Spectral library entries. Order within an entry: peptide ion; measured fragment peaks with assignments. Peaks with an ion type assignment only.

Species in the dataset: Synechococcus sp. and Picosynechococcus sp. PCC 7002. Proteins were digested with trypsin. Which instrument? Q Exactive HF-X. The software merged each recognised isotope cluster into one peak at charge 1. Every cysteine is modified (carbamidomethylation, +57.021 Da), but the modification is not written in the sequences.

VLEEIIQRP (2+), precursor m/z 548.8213
213.159 53 b2
215.138 11 int(LE-CO)
243.133 19 int(LE)
259.093 14 int(EE)
272.173 17 y2
342.201 10 b3
372.175 19 int(LEE)
400.230 29 y3
513.313 29 y4
626.394 36 y5
755.438 41 y6
866.472 14 y7-H2O
884.479 100 y7
997.555 15 y8
Confidence in the match: near certain